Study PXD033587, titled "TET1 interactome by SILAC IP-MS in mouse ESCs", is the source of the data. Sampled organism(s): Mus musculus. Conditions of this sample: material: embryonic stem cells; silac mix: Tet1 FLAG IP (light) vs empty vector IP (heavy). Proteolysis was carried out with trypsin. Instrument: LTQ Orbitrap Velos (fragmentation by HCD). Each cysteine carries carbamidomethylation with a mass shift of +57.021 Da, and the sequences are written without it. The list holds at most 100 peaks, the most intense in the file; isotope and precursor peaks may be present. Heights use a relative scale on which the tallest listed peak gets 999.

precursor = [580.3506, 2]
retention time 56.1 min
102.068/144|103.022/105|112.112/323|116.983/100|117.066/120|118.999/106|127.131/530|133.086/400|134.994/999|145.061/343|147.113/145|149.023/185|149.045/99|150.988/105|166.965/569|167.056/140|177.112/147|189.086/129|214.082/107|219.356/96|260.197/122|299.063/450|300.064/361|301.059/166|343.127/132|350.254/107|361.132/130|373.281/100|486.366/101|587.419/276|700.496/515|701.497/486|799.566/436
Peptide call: SGSEVLTLLLK (0.99)
Modified residues: none
Molecular formula: C52H94N12O17
Monoisotopic mass: 1158.6860 Da
Explained intensity: 31%
Backbone bonds with an ion: 8 of 10
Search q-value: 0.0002
Observed mass: 1158.687 Da
Order taken from the database: S1-G2, S3-E4
Annotated peaks:
117.066  a2+
145.061  b2+
147.113  y1+
214.082  b3-H2O+
260.197  y2+
343.127  b4-H2O+
361.132  b4+
373.281  y3+
486.366  y4+
587.419  y5+
700.496  y6+
799.566  y7+